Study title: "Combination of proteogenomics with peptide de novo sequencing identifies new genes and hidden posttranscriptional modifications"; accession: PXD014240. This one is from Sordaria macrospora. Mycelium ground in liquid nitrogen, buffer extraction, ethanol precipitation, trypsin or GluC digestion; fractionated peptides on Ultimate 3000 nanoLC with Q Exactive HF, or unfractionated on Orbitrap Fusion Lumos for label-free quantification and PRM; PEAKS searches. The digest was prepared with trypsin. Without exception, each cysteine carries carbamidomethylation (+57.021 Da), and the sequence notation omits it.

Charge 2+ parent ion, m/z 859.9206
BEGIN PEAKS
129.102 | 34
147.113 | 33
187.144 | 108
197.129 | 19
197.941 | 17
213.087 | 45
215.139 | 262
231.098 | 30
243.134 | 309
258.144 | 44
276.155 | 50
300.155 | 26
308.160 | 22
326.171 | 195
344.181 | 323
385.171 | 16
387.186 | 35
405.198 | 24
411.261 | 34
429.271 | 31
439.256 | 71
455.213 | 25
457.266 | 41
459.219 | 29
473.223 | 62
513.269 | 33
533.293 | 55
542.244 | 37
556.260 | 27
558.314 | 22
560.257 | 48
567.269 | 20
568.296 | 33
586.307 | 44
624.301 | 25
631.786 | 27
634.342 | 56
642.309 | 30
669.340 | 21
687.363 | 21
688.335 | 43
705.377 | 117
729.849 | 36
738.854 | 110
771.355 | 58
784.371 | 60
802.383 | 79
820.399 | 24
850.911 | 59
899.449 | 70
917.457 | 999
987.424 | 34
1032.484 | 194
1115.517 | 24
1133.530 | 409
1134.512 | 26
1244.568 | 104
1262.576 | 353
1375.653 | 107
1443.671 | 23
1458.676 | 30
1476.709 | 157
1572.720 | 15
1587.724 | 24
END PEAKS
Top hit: IETLETDPDATKEEK
Posterior probability: 0.99
Other contenders: none
PTMs: none
Formula: C72H119N17O31
Theoretical neutral mass: 1717.8258 Da
Precursor error: +0.5 ppm
Explained intensity: 89%
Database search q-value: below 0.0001
Precursor neutral mass: 1717.827 Da
Residues the ladder does not order: I1-E2
Annotation:
m/z 129.10: y1-H2O
m/z 147.11: y1
m/z 213.09: int(DP)
m/z 215.14: a2
m/z 231.10: int(ET)
m/z 243.13: b2
m/z 258.14: y2-H2O
m/z 276.16: y2
m/z 326.17: b3-H2O
m/z 344.18: b3
m/z 385.17: int(PDAT)
m/z 387.19: y3-H2O
m/z 405.20: y3
m/z 429.27: a4
m/z 439.26: b4-H2O
m/z 457.27: b4
m/z 473.22: int(ETLE)
m/z 513.27: int(PDATK)
m/z 533.29: y4
m/z 558.31: a5
m/z 567.27: y10²⁺
m/z 568.30: b5-H2O
m/z 586.31: b5
m/z 631.79: y11²⁺
m/z 634.34: y5
m/z 642.31: int(PDATKE)
m/z 669.34: b6-H2O
m/z 687.36: b6
m/z 688.34: y12²⁺
m/z 705.38: y6
m/z 729.85: y13-H2O²⁺
m/z 738.85: y13²⁺
m/z 784.37: b7-H2O
m/z 802.38: b7
m/z 820.40: y7
m/z 850.91: precursor-H2O²⁺
m/z 917.46: y8
m/z 1032.48: y9
m/z 1115.52: y10-H2O
m/z 1133.53: y10
m/z 1244.57: y11-H2O
m/z 1262.58: y11
m/z 1375.65: y12
m/z 1443.67: b13
m/z 1476.71: y13
m/z 1572.72: b14
m/z 1587.72: y14-H2O